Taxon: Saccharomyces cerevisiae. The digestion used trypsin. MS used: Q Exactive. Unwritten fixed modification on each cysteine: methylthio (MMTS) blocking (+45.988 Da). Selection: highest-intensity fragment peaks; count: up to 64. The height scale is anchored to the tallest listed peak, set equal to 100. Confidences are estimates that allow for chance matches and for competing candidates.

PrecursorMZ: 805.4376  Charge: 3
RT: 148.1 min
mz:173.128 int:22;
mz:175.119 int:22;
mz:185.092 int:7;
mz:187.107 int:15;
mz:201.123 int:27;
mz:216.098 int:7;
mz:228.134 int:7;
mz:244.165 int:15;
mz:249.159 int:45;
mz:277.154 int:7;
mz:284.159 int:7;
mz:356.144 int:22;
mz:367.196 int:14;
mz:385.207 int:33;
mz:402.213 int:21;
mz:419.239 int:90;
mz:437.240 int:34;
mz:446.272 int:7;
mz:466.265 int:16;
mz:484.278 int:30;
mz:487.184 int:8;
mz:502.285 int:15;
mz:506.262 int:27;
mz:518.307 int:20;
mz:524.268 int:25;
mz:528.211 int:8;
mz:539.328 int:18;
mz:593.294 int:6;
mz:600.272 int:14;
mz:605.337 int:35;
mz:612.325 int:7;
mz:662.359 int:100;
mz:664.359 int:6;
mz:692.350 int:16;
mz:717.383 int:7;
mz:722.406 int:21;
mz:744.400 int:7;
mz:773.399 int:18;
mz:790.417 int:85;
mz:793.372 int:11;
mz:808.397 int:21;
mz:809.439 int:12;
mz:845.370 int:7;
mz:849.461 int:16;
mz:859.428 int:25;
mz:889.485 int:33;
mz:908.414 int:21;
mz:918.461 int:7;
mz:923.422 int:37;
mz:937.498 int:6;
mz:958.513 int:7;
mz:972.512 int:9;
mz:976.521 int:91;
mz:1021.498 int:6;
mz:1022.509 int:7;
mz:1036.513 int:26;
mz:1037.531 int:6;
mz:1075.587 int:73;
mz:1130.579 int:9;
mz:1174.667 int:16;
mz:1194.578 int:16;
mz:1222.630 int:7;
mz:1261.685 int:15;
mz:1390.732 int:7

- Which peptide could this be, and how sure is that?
  SLTTVQSPPLESVVSVQGSVPFR
Match confidence: firm
Also possible: none

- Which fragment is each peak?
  [(173.128, "a(2)"), (175.119, "y(1)"), (185.092, "internal SP"), (187.107, "internal SV"), (201.123, "b(2)"), (216.098, "internal QS"), (228.134, "internal VQ"), (284.159, "b(3)-H2O"), (385.207, "b(4)-H2O"), (402.213, "y(3)-NH3"), (419.239, "y(3)"), (437.240, "internal PPLE"), (484.278, "b(5)-H2O"), (502.285, "b(5)"), (518.307, "y(4)"), (524.268, "internal PPLES"), (605.337, "y(5)"), (662.359, "y(6)"), (773.399, "y(7)-NH3"), (790.417, "y(7)"), (849.461, "y(16)^2+"), (889.485, "y(8)"), (958.513, "y(9)-H2O"), (976.521, "y(9)"), (1075.587, "y(10)"), (1222.630, "b(12)-H2O"), (1261.685, "y(12)"), (1390.732, "y(13)")]

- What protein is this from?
  Protein LDB19 (LDB19, Q12502), residues 768 to 790.

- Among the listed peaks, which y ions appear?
  y1, y3, y4, y5, y6, y7, y8, y9, y10, y12, y13 and y16.

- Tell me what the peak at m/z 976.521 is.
  m/z 976.521 is identified as y(9), representing the last 9 residues (SVQGSVPFR), charge 1+.

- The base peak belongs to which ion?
  The peak at m/z 662.359 is assigned to y(6), which represents the last 6 residues (GSVPFR), charge 1+.